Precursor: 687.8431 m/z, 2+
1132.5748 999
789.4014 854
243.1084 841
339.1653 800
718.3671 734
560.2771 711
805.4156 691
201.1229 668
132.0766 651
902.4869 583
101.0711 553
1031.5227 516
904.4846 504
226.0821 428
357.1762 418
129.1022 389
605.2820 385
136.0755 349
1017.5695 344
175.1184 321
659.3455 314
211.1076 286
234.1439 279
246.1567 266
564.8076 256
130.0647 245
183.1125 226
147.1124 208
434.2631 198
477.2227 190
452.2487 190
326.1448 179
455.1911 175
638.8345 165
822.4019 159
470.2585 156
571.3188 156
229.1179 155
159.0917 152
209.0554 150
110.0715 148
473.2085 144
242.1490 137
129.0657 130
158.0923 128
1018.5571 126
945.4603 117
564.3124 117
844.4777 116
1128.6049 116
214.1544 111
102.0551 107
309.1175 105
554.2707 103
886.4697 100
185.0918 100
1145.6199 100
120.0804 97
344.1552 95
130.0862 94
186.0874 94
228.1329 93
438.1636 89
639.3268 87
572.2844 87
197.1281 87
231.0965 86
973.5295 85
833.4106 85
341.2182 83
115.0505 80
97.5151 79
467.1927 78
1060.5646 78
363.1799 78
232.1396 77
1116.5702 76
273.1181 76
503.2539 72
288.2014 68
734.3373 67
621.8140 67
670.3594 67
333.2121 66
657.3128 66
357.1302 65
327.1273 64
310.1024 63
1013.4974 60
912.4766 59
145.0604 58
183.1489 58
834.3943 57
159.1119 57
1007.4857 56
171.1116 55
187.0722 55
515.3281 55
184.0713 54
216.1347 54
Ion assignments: y(1) at 175.1184; y(2) at 232.1396; y(3) at 363.1799; y(4) at 477.2227; y(5) at 605.2820; y(6) at 718.3671; y(7) at 789.4014; y(8) at 902.4869; y(9) at 1031.5227; y(10) at 1132.5748; b(2) at 243.1084; b(3) at 344.1552; b(6) at 657.3128; y(1)-17 at 158.0923; y(11)-18(2+) at 621.8140; b(2)-17 at 226.0821; b(3)-18 at 326.1448; b(3)-17 at 327.1273; b(4)-18 at 455.1911; immonium Q at 101.0711; immonium E at 102.0551
Suggested sequence: NQTELALQNMGR (confidence 99%)
Modified residues: none | Molecular formula: C55H95N19O20S | Bond coverage: 10 of 11 | Measured neutral mass: 1373.672 Da | Specificity: one end was not made by the enzyme | Order not fixed by the main ion series: N1-Q2

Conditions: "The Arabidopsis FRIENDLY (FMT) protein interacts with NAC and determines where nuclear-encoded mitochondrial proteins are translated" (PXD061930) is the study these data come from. In terms of species, the sample is from Arabidopsis thaliana. Seedlings grown 8 days in liquid medium, labelled 6 h with 100 µM biotin (optionally 1 h cycloheximide pre-treatment); streptavidin purification of biotinylated proteins, on-bead trypsin digestion; EASY-nLC 1000 with Q Exactive Plus. Proteolysis: trypsin. Data acquired on Q Exactive Plus.